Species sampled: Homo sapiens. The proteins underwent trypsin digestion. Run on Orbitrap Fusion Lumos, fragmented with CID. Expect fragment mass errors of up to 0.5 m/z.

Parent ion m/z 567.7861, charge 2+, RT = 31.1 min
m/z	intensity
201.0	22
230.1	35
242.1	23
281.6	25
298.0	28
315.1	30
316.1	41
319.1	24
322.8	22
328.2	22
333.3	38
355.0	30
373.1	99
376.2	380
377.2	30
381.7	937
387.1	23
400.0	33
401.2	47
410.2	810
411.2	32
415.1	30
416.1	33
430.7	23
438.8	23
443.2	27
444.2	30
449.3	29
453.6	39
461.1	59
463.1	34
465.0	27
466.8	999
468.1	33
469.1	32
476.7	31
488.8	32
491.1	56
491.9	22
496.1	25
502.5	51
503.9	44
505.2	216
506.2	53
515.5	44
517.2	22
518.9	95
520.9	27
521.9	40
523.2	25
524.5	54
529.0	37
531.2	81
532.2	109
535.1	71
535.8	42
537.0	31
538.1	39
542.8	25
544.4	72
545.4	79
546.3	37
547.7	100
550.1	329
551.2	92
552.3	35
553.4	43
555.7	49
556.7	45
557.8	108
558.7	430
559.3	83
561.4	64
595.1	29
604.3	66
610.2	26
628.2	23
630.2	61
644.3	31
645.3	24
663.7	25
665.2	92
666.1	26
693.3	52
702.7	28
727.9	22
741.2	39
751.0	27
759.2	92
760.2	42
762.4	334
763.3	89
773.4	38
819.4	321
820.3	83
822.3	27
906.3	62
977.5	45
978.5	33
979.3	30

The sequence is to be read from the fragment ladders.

The precursor sits at m/z 567.7861 with charge 2+, so the neutral mass is 1133.558 Da.

Here is the y series, read from the C-terminus and starting from water plus a proton (19.018):
y1 376.2: +357.2 = K(+229.16)
y2 505.2: +129.0 = E
y3 665.2: +160.0 = C(+57.02)
y4 762.4: +97.2 = P
y5 819.4: +57.0 = G
Intact peptide (MH+) less the final y ion: 315.2 = a gap that fits E + W (order open)

b ladder, starting at 1.007 for a proton, read from the N-terminus:
b 316.1: +315.1 = a gap that fits E + W (order open)
b 373.1: +57.0 = G
b 630.2: +257.1 = a gap that fits A + W, or C(+57.02) + P, or E + Q, or R + T (order open)
b 759.2: +129.0 = E
Spacing between the final b ion and MH+ minus water: 357.4 = K(+229.16)

Together the steps give [gap 315.1]GPC(cam)EK(tmt), with each open stretch written as its mass.

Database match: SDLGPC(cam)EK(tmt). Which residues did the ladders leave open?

315.1 = SDL (calculated 315.143)
Total: 1133.559 Da calculated, 1133.558 Da from the precursor.

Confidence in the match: confident
Marked peaks:
b3	316.1
b4	373.1
y1	376.2
y1 isotope	377.2
y4++	381.7
y5++	410.2
y6++	466.8
y2	505.2
y2 isotope	506.2
prec-H2O++	558.7
b6	630.2
y3	665.2
y3 isotope	666.1
b7-H2O	741.2
b7	759.2
b7 isotope	760.2
y4	762.4
y4 isotope	763.3
y5	819.4
y5 isotope	820.3